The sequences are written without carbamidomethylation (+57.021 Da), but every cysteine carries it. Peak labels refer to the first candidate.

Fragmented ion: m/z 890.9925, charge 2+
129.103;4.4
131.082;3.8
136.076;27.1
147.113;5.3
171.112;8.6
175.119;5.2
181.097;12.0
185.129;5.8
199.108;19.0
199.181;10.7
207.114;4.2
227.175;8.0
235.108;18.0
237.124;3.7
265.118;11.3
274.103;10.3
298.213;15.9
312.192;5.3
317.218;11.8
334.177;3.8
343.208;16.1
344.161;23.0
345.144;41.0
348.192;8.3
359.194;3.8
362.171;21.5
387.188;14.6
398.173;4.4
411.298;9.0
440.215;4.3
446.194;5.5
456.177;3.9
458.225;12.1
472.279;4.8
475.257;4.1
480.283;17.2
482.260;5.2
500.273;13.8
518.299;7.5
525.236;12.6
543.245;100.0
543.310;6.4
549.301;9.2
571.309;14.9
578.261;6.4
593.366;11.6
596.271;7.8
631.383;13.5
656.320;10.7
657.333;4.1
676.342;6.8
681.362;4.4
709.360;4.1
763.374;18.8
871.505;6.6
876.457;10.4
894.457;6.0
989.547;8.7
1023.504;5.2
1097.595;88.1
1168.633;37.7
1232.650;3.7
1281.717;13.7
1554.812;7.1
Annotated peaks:
y1: 175.12
a2: 199.18
b2: 227.18
SGE internal: 274.10
y3: 343.21
ESGA internal: 345.14
ISGE internal: 387.19
a5: 472.28
b5-H2O: 482.26
b5: 500.27
y11^2: 549.30
y9: 871.51
y11: 1097.60
y12: 1168.63
y13: 1281.72
y16: 1554.81
Possible identities:
1. LISGEIAPESGAISIPAR, probability 0.90
Modifications: none
Precursor error: -1.5 ppm
Explained intensity: 35%
Neutral mass: 1779.970 Da
Order not shown by the fragments: S3-E5, P8-E9, S10-I15, P16-A17

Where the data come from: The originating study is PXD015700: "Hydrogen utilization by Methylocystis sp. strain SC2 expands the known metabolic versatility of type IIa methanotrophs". Derived from Methylocystis hydrogenophila. Conditions of this sample: strain: SC2; material: cells. The proteins underwent trypsin digestion. These spectra were measured on Q Exactive.